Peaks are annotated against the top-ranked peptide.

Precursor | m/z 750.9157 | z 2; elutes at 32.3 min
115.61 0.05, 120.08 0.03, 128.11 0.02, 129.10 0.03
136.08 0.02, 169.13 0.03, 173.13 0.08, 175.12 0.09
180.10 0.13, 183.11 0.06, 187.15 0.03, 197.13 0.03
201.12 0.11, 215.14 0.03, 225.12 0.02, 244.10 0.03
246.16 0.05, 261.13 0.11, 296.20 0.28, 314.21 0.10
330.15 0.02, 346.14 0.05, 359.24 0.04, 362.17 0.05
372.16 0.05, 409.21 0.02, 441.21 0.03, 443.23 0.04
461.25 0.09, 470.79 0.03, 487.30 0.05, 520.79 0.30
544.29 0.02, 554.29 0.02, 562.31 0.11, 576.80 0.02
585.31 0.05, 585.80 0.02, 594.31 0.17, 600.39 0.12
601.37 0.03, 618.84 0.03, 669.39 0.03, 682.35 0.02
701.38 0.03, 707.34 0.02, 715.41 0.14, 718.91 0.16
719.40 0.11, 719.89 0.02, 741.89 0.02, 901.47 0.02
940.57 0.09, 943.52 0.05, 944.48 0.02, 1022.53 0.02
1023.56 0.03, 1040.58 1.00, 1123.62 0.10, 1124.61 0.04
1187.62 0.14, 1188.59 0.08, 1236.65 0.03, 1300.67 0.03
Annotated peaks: 175.12 is y1, 246.16 is y2, 359.24 is y3, 487.30 is y4, 600.39 is y5, 715.41 is y6, 943.52 is y7, 1040.58 is y8, 520.79 is y8++, 1187.62 is y9, 594.31 is y9++, 701.38 is y11++, 201.12 is b2, 314.21 is b3, 461.25 is b4, 1023.56 is y8-NH3, 562.31 is y9-CH4SO++, 585.31 is y9-H2O++, 585.80 is y9-NH3++, 183.11 is b2-H2O, 296.20 is b3-H2O, 443.23 is b4-H2O, 173.13 is a2, 718.91 is prec-CH4SO++, 187.15 is TI-CO internal, 197.13 is TI-H2O internal, 215.14 is TI internal, 261.13 is IM[Oxidation] internal, 362.17 is TIM[Oxidation] internal, 554.29 is PK[Succinyl]DI internal
Potential peptides:
- VTIM[Oxidation]PK[Succinyl]DIQLAR | 90%
Modifications: oxidation on M4 and succinylation on K6 | Formula: C65H113N17O21S | Theoretical neutral mass: 1499.8018 Da | Precursor error: +10.0 ppm | Cleavages seen: 11 of 11 | Precursor neutral mass: 1499.817 Da | Order not shown by the fragments: none

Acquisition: The material is from Homo sapiens. The sample: material: kidney biopsy, formalin-fixed paraffin-embedded; clinical group: focal segmental glomerulosclerosis (children). The proteins were cleaved with trypsin. Acquired on Q Exactive HF with HCD.